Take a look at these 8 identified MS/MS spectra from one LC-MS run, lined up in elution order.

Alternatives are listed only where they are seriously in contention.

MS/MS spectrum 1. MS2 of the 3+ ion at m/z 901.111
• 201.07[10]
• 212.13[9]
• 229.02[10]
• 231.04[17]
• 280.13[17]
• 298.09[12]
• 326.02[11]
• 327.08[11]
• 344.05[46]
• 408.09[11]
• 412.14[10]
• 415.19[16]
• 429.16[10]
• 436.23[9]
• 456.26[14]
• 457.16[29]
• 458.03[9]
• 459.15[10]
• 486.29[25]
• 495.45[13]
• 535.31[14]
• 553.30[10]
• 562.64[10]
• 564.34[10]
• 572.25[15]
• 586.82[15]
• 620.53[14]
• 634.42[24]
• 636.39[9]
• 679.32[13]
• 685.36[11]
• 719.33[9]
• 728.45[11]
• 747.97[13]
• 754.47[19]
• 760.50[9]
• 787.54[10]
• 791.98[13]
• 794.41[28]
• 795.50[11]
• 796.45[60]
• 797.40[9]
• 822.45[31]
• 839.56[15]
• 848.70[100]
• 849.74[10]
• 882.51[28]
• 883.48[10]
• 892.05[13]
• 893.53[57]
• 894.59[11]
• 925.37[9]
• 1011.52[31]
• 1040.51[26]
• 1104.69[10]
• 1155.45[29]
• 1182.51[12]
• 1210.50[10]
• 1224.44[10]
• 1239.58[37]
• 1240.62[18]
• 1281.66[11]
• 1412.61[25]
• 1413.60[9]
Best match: LGQHVVGMAPLSVGSLDDEPGGEAETK[+8.0142]
ID confidence: probable, 90%
Intensity explained: 29%; Residues whose order the peaks leave open: L1-H4, G7-M8, P10-V13, G14-L16, P20-E23, A24-K27
Peak annotations:
• 201.07[10] <?>
• 212.13[9] <?>
• 229.02[10] <?>
• 231.04[17] <?>
• 280.13[17] <?>
• 298.09[12] <?>
• 326.02[11] <?>
• 327.08[11] <?>
• 344.05[46] <?>
• 408.09[11] <?>
• 412.14[10] <?>
• 415.19[16] <?>
• 429.16[10] <?>
• 436.23[9] <b4>
• 456.26[14] <y4>
• 457.16[29] <?>
• 458.03[9] <?>
• 459.15[10] <?>
• 486.29[25] <?>
• 495.45[13] <?>
• 535.31[14] <b5>
• 553.30[10] <?>
• 562.64[10] <?>
• 564.34[10] <?>
• 572.25[15] <?>
• 586.82[15] <?>
• 620.53[14] <?>
• 634.42[24] <b6>
• 636.39[9] <b13-H2O++>
• 679.32[13] <?>
• 685.36[11] <?>
• 719.33[9] <?>
• 728.45[11] <?>
• 747.97[13] <?>
• 754.47[19] <?>
• 760.50[9] <?>
• 787.54[10] <?>
• 791.98[13] <?>
• 794.41[28] <?>
• 795.50[11] <?>
• 796.45[60] <y8>
• 797.40[9] <y8 13C>
• 822.45[31] <b8>
• 839.56[15] <?>
• 848.70[100] <?>
• 849.74[10] <?>
• 882.51[28] <?>
• 883.48[10] <?>
• 892.05[13] <?>
• 893.53[57] <b9>
• 894.59[11] <b9 13C>
• 925.37[9] <y9>
• 1011.52[31] <?>
• 1040.51[26] <y10>
• 1104.69[10] <?>
• 1155.45[29] <y11>
• 1182.51[12] <?>
• 1210.50[10] <?>
• 1224.44[10] <?>
• 1239.58[37] <?>
• 1240.62[18] <?>
• 1281.66[11] <?>
• 1412.61[25] <y14>
• 1413.60[9] <y14 13C>

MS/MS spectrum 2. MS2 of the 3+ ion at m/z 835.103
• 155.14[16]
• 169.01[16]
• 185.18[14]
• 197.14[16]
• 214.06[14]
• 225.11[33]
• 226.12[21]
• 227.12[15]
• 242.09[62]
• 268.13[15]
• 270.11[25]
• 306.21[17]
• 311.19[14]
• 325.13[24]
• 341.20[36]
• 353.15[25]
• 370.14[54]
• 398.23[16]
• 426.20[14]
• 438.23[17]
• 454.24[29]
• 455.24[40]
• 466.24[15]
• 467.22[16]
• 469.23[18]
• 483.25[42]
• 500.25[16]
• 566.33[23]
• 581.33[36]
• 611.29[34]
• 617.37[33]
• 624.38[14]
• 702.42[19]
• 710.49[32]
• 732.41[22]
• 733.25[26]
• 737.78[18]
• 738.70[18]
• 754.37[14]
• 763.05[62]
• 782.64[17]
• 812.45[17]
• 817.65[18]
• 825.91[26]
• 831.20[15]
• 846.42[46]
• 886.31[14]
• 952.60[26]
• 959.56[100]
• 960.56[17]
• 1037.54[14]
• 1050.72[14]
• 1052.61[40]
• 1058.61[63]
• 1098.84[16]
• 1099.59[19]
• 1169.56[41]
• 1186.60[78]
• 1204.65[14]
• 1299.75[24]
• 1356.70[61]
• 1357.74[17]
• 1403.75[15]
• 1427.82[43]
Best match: SALQSINEWAAQTTDGK[+8.0142]LPEVTK[+8.0142]
ID confidence: probable, 90%
Intensity explained: 18%; Residues whose order the peaks leave open: S1-A2, L3-Q4, S5-I6, N7-E8, A11-Q12, T13-L18, P19-T22
Peak annotations:
• 155.14[16] <y1>
• 169.01[16] <?>
• 185.18[14] <?>
• 197.14[16] <?>
• 214.06[14] <?>
• 225.11[33] <?>
• 226.12[21] <?>
• 227.12[15] <?>
• 242.09[62] <?>
• 268.13[15] <?>
• 270.11[25] <?>
• 306.21[17] <?>
• 311.19[14] <?>
• 325.13[24] <?>
• 341.20[36] <?>
• 353.15[25] <?>
• 370.14[54] <?>
• 398.23[16] <?>
• 426.20[14] <?>
• 438.23[17] <?>
• 454.24[29] <?>
• 455.24[40] <?>
• 466.24[15] <y4-H2O>
• 467.22[16] <y4-NH3>
• 469.23[18] <b5-H2O>
• 483.25[42] <?>
• 500.25[16] <?>
• 566.33[23] <?>
• 581.33[36] <y5>
• 611.29[34] <?>
• 617.37[33] <?>
• 624.38[14] <?>
• 702.42[19] <y13++ or y19+++>
• 710.49[32] <?>
• 732.41[22] <?>
• 733.25[26] <?>
• 737.78[18] <y14++>
• 738.70[18] <?>
• 754.37[14] <?>
• 763.05[62] <?>
• 782.64[17] <y21+++>
• 812.45[17] <y7-H2O>
• 817.65[18] <?>
• 825.91[26] <?>
• 831.20[15] <y15++>
• 846.42[46] <?>
• 886.31[14] <?>
• 952.60[26] <y17++>
• 959.56[100] <?>
• 960.56[17] <?>
• 1037.54[14] <?>
• 1050.72[14] <?>
• 1052.61[40] <y19++>
• 1058.61[63] <?>
• 1098.84[16] <?>
• 1099.59[19] <?>
• 1169.56[41] <?>
• 1186.60[78] <?>
• 1204.65[14] <y11>
• 1299.75[24] <b12>
• 1356.70[61] <?>
• 1357.74[17] <?>
• 1403.75[15] <y13>
• 1427.82[43] <?>

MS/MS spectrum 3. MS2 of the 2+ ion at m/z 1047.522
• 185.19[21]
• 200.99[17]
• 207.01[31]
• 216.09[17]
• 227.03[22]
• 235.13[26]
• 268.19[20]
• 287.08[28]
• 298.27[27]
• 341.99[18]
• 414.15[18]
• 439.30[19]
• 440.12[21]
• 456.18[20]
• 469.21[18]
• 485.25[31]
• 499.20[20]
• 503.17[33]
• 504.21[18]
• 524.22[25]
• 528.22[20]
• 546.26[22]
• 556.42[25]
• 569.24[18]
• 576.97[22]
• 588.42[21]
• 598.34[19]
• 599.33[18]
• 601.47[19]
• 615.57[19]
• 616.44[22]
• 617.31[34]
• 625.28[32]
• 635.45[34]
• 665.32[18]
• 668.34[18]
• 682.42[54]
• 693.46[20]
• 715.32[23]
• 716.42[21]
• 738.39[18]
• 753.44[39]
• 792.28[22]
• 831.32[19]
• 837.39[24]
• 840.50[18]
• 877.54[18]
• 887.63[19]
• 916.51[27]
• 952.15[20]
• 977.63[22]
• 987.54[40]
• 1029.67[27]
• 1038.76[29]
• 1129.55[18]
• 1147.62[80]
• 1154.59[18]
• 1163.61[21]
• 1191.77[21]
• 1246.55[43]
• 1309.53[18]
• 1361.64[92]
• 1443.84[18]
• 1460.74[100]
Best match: SFANTLVDVC[+57.0215]AYAGSGNVLK[+8.0142]
ID confidence: secure, 99%
Intensity explained: 46%; Residues whose order the peaks leave open: S1-F2, A3-L6, S15-V18, L19-K20
Peak annotations:
• 185.19[21] <?>
• 200.99[17] <?>
• 207.01[31] <a2>
• 216.09[17] <?>
• 227.03[22] <?>
• 235.13[26] <b2>
• 268.19[20] <y2>
• 287.08[28] <?>
• 298.27[27] <?>
• 341.99[18] <?>
• 414.15[18] <?>
• 439.30[19] <?>
• 440.12[21] <?>
• 456.18[20] <?>
• 469.21[18] <?>
• 485.25[31] <y10-H2O++>
• 499.20[20] <?>
• 503.17[33] <b5-H2O>
• 504.21[18] <?>
• 524.22[25] <?>
• 528.22[20] <?>
• 546.26[22] <?>
• 556.42[25] <?>
• 569.24[18] <?>
• 576.97[22] <?>
• 588.42[21] <?>
• 598.34[19] <?>
• 599.33[18] <?>
• 601.47[19] <?>
• 615.57[19] <?>
• 616.44[22] <?>
• 617.31[34] <b6-NH3>
• 625.28[32] <y6>
• 635.45[34] <?>
• 665.32[18] <y7-NH3>
• 668.34[18] <?>
• 682.42[54] <y7>
• 693.46[20] <?>
• 715.32[23] <b7-H2O>
• 716.42[21] <?>
• 738.39[18] <?>
• 753.44[39] <y8>
• 792.28[22] <?>
• 831.32[19] <b8-NH3>
• 837.39[24] <?>
• 840.50[18] <?>
• 877.54[18] <?>
• 887.63[19] <?>
• 916.51[27] <y9>
• 952.15[20] <?>
• 977.63[22] <?>
• 987.54[40] <y10>
• 1029.67[27] <?>
• 1038.76[29] <precursor-H2O++>
• 1129.55[18] <y11-H2O>
• 1147.62[80] <y11>
• 1154.59[18] <?>
• 1163.61[21] <?>
• 1191.77[21] <?>
• 1246.55[43] <y12>
• 1309.53[18] <?>
• 1361.64[92] <y13>
• 1443.84[18] <?>
• 1460.74[100] <y14>

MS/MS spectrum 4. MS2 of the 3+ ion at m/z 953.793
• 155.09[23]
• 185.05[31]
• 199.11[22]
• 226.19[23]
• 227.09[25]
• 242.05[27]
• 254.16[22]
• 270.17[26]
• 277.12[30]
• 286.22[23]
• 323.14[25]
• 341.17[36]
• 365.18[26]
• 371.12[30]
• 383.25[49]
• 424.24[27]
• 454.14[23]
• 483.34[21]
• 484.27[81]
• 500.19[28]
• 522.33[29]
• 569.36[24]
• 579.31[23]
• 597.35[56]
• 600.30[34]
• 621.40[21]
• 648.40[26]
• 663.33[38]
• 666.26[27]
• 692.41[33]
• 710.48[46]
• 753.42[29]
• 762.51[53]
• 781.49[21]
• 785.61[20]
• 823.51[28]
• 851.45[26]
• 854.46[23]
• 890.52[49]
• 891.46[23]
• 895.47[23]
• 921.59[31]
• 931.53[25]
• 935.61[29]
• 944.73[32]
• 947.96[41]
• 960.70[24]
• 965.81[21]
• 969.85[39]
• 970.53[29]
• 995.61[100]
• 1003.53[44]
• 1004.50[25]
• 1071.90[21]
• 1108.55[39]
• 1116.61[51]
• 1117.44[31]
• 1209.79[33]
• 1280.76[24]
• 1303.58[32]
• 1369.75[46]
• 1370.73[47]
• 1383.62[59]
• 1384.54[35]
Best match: SSLQYSSPAPDGC[+57.0215]GDQTLGDLLLTPTR[+10.0083]
ID confidence: secure, 99%
Intensity explained: 34%; Residues whose order the peaks leave open: S1-Y5, P8-A9, P10-Q16, G19-D20
Peak annotations:
• 155.09[23] <?>
• 185.05[31] <y1>
• 199.11[22] <?>
• 226.19[23] <?>
• 227.09[25] <?>
• 242.05[27] <?>
• 254.16[22] <?>
• 270.17[26] <b3-H2O>
• 277.12[30] <?>
• 286.22[23] <y2>
• 323.14[25] <?>
• 341.17[36] <?>
• 365.18[26] <y3-H2O>
• 371.12[30] <?>
• 383.25[49] <y3>
• 424.24[27] <?>
• 454.14[23] <?>
• 483.34[21] <?>
• 484.27[81] <y4>
• 500.19[28] <?>
• 522.33[29] <?>
• 569.36[24] <?>
• 579.31[23] <b5>
• 597.35[56] <y5>
• 600.30[34] <?>
• 621.40[21] <?>
• 648.40[26] <b6-H2O>
• 663.33[38] <?>
• 666.26[27] <b6>
• 692.41[33] <?>
• 710.48[46] <y6>
• 753.42[29] <b7>
• 762.51[53] <?>
• 781.49[21] <?>
• 785.61[20] <?>
• 823.51[28] <y7>
• 851.45[26] <?>
• 854.46[23] <?>
• 890.52[49] <?>
• 891.46[23] <?>
• 895.47[23] <?>
• 921.59[31] <?>
• 931.53[25] <?>
• 935.61[29] <?>
• 944.73[32] <?>
• 947.96[41] <precursor-H2O+++>
• 960.70[24] <?>
• 965.81[21] <?>
• 969.85[39] <y18++>
• 970.53[29] <?>
• 995.61[100] <y9>
• 1003.53[44] <?>
• 1004.50[25] <?>
• 1071.90[21] <?>
• 1108.55[39] <y10>
• 1116.61[51] <?>
• 1117.44[31] <?>
• 1209.79[33] <y11>
• 1280.76[24] <?>
• 1303.58[32] <?>
• 1369.75[46] <?>
• 1370.73[47] <?>
• 1383.62[59] <?>
• 1384.54[35] <?>

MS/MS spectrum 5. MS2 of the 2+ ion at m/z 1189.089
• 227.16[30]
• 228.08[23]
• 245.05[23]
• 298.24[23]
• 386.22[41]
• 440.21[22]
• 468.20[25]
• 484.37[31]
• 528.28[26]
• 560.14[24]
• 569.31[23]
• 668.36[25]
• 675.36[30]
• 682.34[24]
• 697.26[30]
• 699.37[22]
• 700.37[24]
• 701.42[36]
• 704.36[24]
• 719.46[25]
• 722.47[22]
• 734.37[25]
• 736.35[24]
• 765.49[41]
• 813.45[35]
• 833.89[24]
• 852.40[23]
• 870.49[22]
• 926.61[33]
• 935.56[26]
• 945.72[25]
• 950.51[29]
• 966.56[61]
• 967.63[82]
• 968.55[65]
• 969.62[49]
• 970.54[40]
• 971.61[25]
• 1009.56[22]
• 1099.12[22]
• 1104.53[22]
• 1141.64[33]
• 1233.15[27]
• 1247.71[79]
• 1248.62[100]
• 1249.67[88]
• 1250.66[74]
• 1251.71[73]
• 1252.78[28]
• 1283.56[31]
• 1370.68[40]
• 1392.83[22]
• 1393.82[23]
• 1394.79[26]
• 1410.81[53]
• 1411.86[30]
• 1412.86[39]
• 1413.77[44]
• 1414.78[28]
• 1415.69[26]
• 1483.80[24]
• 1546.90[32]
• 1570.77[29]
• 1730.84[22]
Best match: LQLEYC[+57.0215]SLSAASC[+57.0215]EPLASVLR[+10.0083]
ID confidence: probable, 90%
Intensity explained: 14%; Residues whose order the peaks leave open: L1-Y5, S12-E14, L16-A17, S18-V19, L20-R21
Peak annotations:
• 227.16[30] <?>
• 228.08[23] <?>
• 245.05[23] <?>
• 298.24[23] <y2>
• 386.22[41] <?>
• 440.21[22] <?>
• 468.20[25] <?>
• 484.37[31] <y4>
• 528.28[26] <?>
• 560.14[24] <?>
• 569.31[23] <?>
• 668.36[25] <y6>
• 675.36[30] <?>
• 682.34[24] <?>
• 697.26[30] <?>
• 699.37[22] <?>
• 700.37[24] <?>
• 701.42[36] <?>
• 704.36[24] <?>
• 719.46[25] <?>
• 722.47[22] <?>
• 734.37[25] <?>
• 736.35[24] <?>
• 765.49[41] <y7>
• 813.45[35] <?>
• 833.89[24] <?>
• 852.40[23] <?>
• 870.49[22] <?>
• 926.61[33] <?>
• 935.56[26] <?>
• 945.72[25] <?>
• 950.51[29] <?>
• 966.56[61] <?>
• 967.63[82] <?>
• 968.55[65] <?>
• 969.62[49] <?>
• 970.54[40] <?>
• 971.61[25] <?>
• 1009.56[22] <?>
• 1099.12[22] <?>
• 1104.53[22] <?>
• 1141.64[33] <y10>
• 1233.15[27] <?>
• 1247.71[79] <?>
• 1248.62[100] <?>
• 1249.67[88] <?>
• 1250.66[74] <?>
• 1251.71[73] <?>
• 1252.78[28] <?>
• 1283.56[31] <y12>
• 1370.68[40] <y13>
• 1392.83[22] <?>
• 1393.82[23] <?>
• 1394.79[26] <?>
• 1410.81[53] <?>
• 1411.86[30] <?>
• 1412.86[39] <?>
• 1413.77[44] <?>
• 1414.78[28] <?>
• 1415.69[26] <?>
• 1483.80[24] <y14>
• 1546.90[32] <?>
• 1570.77[29] <y15>
• 1730.84[22] <y16>

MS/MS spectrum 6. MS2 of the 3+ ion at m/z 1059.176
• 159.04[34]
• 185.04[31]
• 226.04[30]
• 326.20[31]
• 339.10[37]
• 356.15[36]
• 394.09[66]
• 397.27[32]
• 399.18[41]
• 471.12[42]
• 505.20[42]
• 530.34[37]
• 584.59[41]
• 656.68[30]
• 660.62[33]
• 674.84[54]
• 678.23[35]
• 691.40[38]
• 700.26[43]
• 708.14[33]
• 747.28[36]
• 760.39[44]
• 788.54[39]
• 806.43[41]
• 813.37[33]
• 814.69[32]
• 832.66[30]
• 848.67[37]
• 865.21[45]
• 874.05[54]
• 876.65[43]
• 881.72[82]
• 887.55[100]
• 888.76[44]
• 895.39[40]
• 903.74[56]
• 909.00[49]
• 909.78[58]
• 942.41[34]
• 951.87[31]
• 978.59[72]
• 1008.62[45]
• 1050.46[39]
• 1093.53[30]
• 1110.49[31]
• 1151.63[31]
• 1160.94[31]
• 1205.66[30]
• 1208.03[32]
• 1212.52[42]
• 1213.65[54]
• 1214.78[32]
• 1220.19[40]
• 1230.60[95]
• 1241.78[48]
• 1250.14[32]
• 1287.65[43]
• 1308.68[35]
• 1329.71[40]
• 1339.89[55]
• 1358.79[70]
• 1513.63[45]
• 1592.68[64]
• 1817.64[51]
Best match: ELDALGHELPVLAPQWEGYDELQTDGNR[+10.0083]
ID confidence: probable, 90%
Intensity explained: 21%; Residues whose order the peaks leave open: E1-E8, L9-L12, P14-Q15, W16-D20, Q23-T24, G26-N27
Peak annotations:
• 159.04[34] <imm W>
• 185.04[31] <y1>
• 226.04[30] <?>
• 326.20[31] <?>
• 339.10[37] <?>
• 356.15[36] <y3>
• 394.09[66] <?>
• 397.27[32] <?>
• 399.18[41] <?>
• 471.12[42] <y4>
• 505.20[42] <?>
• 530.34[37] <?>
• 584.59[41] <?>
• 656.68[30] <?>
• 660.62[33] <?>
• 674.84[54] <?>
• 678.23[35] <?>
• 691.40[38] <?>
• 700.26[43] <y6>
• 708.14[33] <?>
• 747.28[36] <?>
• 760.39[44] <?>
• 788.54[39] <?>
• 806.43[41] <?>
• 813.37[33] <y7>
• 814.69[32] <?>
• 832.66[30] <?>
• 848.67[37] <?>
• 865.21[45] <b8>
• 874.05[54] <?>
• 876.65[43] <?>
• 881.72[82] <?>
• 887.55[100] <?>
• 888.76[44] <?>
• 895.39[40] <?>
• 903.74[56] <?>
• 909.00[49] <?>
• 909.78[58] <y15++>
• 942.41[34] <y8>
• 951.87[31] <?>
• 978.59[72] <?>
• 1008.62[45] <?>
• 1050.46[39] <?>
• 1093.53[30] <?>
• 1110.49[31] <?>
• 1151.63[31] <?>
• 1160.94[31] <?>
• 1205.66[30] <?>
• 1208.03[32] <?>
• 1212.52[42] <?>
• 1213.65[54] <?>
• 1214.78[32] <?>
• 1220.19[40] <?>
• 1230.60[95] <?>
• 1241.78[48] <?>
• 1250.14[32] <?>
• 1287.65[43] <b12>
• 1308.68[35] <?>
• 1329.71[40] <?>
• 1339.89[55] <?>
• 1358.79[70] <b13>
• 1513.63[45] <?>
• 1592.68[64] <y13>
• 1817.64[51] <y15>

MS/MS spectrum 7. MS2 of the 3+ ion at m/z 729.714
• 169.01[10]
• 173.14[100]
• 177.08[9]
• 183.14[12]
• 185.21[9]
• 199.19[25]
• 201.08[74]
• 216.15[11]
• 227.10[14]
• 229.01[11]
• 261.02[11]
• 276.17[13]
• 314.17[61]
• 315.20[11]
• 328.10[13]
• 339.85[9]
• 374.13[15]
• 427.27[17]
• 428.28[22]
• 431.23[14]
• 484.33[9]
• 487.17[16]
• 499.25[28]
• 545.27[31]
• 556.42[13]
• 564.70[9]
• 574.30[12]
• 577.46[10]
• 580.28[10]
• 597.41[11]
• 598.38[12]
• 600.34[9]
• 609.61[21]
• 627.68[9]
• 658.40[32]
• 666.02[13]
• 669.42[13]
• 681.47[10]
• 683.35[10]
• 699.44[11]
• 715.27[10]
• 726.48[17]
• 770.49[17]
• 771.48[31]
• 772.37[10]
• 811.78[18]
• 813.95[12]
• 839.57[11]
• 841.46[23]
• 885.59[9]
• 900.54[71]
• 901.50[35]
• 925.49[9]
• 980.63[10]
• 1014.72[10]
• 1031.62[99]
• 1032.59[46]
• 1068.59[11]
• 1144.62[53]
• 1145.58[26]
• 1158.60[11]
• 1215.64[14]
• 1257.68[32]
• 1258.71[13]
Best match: GLVSTLQSATEQMAATVAGSVR[+10.0083]
ID confidence: probable, 90%
Intensity explained: 13%; Residues whose order the peaks leave open: G1-A9, T10-Q12, A15-T16, G19-V21
Peak annotations:
• 169.01[10] <?>
• 173.14[100] <?>
• 177.08[9] <?>
• 183.14[12] <?>
• 185.21[9] <y1>
• 199.19[25] <?>
• 201.08[74] <?>
• 216.15[11] <?>
• 227.10[14] <?>
• 229.01[11] <?>
• 261.02[11] <?>
• 276.17[13] <?>
• 314.17[61] <?>
• 315.20[11] <?>
• 328.10[13] <?>
• 339.85[9] <?>
• 374.13[15] <?>
• 427.27[17] <?>
• 428.28[22] <y4>
• 431.23[14] <?>
• 484.33[9] <?>
• 487.17[16] <?>
• 499.25[28] <y5>
• 545.27[31] <?>
• 556.42[13] <?>
• 564.70[9] <?>
• 574.30[12] <?>
• 577.46[10] <?>
• 580.28[10] <?>
• 597.41[11] <?>
• 598.38[12] <y6>
• 600.34[9] <?>
• 609.61[21] <?>
• 627.68[9] <?>
• 658.40[32] <?>
• 666.02[13] <y13++>
• 669.42[13] <?>
• 681.47[10] <b7-H2O or y7-H2O>
• 683.35[10] <?>
• 699.44[11] <y7 or b7>
• 715.27[10] <?>
• 726.48[17] <?>
• 770.49[17] <y8>
• 771.48[31] <?>
• 772.37[10] <?>
• 811.78[18] <?>
• 813.95[12] <?>
• 839.57[11] <b9-H2O>
• 841.46[23] <y9>
• 885.59[9] <?>
• 900.54[71] <?>
• 901.50[35] <?>
• 925.49[9] <?>
• 980.63[10] <?>
• 1014.72[10] <?>
• 1031.62[99] <?>
• 1032.59[46] <?>
• 1068.59[11] <?>
• 1144.62[53] <?>
• 1145.58[26] <?>
• 1158.60[11] <?>
• 1215.64[14] <b12>
• 1257.68[32] <?>
• 1258.71[13] <?>

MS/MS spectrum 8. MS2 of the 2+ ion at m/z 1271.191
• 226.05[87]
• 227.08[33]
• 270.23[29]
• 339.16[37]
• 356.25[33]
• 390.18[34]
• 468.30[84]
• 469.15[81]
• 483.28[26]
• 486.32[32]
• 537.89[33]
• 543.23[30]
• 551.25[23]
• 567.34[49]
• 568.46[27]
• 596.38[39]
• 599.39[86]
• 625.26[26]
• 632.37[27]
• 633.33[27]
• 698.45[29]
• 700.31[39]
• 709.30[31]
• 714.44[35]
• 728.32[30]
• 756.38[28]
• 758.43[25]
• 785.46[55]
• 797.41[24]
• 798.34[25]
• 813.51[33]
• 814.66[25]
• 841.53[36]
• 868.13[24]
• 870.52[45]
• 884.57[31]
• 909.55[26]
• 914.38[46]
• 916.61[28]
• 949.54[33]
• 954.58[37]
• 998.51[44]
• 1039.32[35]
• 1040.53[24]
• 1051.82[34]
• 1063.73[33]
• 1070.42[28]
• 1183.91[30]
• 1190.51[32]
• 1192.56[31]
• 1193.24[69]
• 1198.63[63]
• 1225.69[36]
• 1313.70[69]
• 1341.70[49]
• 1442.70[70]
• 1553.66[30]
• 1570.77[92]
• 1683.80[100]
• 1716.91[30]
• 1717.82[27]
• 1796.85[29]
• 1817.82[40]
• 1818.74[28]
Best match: IIYLNQLLQEDSLNVADLTSLR[+10.0083]
ID confidence: secure, 99%
Intensity explained: 33%; Residues whose order the peaks leave open: I1-Y3, L4-Q6, S12-L13, T19-R22
Peak annotations:
• 226.05[87] <?>
• 227.08[33] <?>
• 270.23[29] <?>
• 339.16[37] <?>
• 356.25[33] <?>
• 390.18[34] <b3>
• 468.30[84] <?>
• 469.15[81] <?>
• 483.28[26] <?>
• 486.32[32] <y4>
• 537.89[33] <?>
• 543.23[30] <?>
• 551.25[23] <?>
• 567.34[49] <?>
• 568.46[27] <?>
• 596.38[39] <?>
• 599.39[86] <y5>
• 625.26[26] <?>
• 632.37[27] <?>
• 633.33[27] <?>
• 698.45[29] <?>
• 700.31[39] <?>
• 709.30[31] <?>
• 714.44[35] <y6>
• 728.32[30] <b6-NH3>
• 756.38[28] <?>
• 758.43[25] <?>
• 785.46[55] <y7>
• 797.41[24] <?>
• 798.34[25] <?>
• 813.51[33] <?>
• 814.66[25] <?>
• 841.53[36] <b7-NH3>
• 868.13[24] <?>
• 870.52[45] <?>
• 884.57[31] <y8>
• 909.55[26] <?>
• 914.38[46] <?>
• 916.61[28] <?>
• 949.54[33] <?>
• 954.58[37] <b8-NH3>
• 998.51[44] <y9>
• 1039.32[35] <?>
• 1040.53[24] <?>
• 1051.82[34] <?>
• 1063.73[33] <?>
• 1070.42[28] <?>
• 1183.91[30] <?>
• 1190.51[32] <?>
• 1192.56[31] <?>
• 1193.24[69] <?>
• 1198.63[63] <y11>
• 1225.69[36] <?>
• 1313.70[69] <y12>
• 1341.70[49] <?>
• 1442.70[70] <y13>
• 1553.66[30] <?>
• 1570.77[92] <y14>
• 1683.80[100] <y15>
• 1716.91[30] <?>
• 1717.82[27] <?>
• 1796.85[29] <y16>
• 1817.82[40] <?>
• 1818.74[28] <?>

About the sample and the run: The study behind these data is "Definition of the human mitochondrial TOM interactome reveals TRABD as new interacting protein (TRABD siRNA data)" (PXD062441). Sample origin: Homo sapiens. The study maps the human mitochondrial TOM complex interactome and identifies TRABD as a new interactor. In this dataset, HEK293 cells were treated with TRABD siRNA or non-targeting siRNA, SILAC labelled, and lysates were mixed to measure the effect of TRABD knockdown on the cellular proteome, in four biological replicates with a label switch. Experimental condition: strain: HEK293 Flp-In T-REx; material: whole cell lysate; medium: SILAC DMEM high glucose with 10% dialyzed FBS; time: 72 h after siRNA transfection; silac mix: TRABD siRNA versus non-targeting siRNA. Proteolysis: trypsin. The instrument was Orbitrap Ascend, and the fragmentation method was HCD. The fragment scans are low resolution (about ±0.5 m/z).